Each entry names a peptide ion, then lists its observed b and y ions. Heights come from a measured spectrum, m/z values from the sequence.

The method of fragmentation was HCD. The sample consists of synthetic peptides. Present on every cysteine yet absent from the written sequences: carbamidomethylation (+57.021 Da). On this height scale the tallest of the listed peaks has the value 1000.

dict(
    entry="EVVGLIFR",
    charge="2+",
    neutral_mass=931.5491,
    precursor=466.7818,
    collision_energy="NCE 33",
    msms=[(229.12, 200, "b2"), (274.68, 10, "y4++"), (322.19, 30, "y2"), (435.27, 270, "y3"), (548.36, 150, "y4"), (605.38, 1000, "y5"), (704.45, 670, "y6"), (803.51, 10, "y7")]
)

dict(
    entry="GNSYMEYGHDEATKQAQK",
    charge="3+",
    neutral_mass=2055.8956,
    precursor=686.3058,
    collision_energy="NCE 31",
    msms=[(147.11, 333, "y1"), (172.07, 533, "b2"), (259.10, 267, "b3"), (275.17, 133, "y2"), (346.21, 200, "y3"), (474.27, 133, "y4"), (578.29, 267, "y10++"), (606.80, 467, "y11++"), (688.33, 533, "y12++"), (703.41, 133, "y6"), (752.85, 467, "y13++"), (774.45, 67, "y7"), (818.38, 1000, "y14++"), (899.91, 333, "y15++"), (903.49, 67, "y8"), (943.42, 400, "y16++"), (1018.52, 267, "y9"), (1212.60, 67, "y11")]
)

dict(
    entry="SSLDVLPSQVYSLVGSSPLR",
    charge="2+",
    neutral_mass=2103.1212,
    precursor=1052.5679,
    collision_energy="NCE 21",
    msms=[(175.12, 20, "y1"), (385.26, 60, "y3"), (403.18, 90, "b4"), (472.29, 70, "y4"), (502.25, 310, "b5"), (559.32, 30, "y5"), (615.33, 530, "b6"), (616.34, 340, "y6"), (712.39, 20, "b7"), (715.41, 70, "y7"), (745.40, 140, "y14++"), (799.42, 10, "b8"), (801.95, 140, "y15++"), (828.49, 20, "y8"), (851.48, 20, "y16++"), (915.53, 60, "y9"), (927.48, 30, "b9"), (965.54, 10, "y18++"), (1026.55, 70, "b10"), (1078.59, 100, "y10"), (1177.66, 60, "y11"), (1189.61, 30, "b11"), (1305.72, 20, "y12"), (1389.73, 20, "b13"), (1392.75, 30, "y13"), (1489.80, 1000, "y14"), (1602.89, 160, "y15"), (1632.85, 10, "b16"), (1701.95, 20, "y16"), (1719.88, 10, "b17")]
)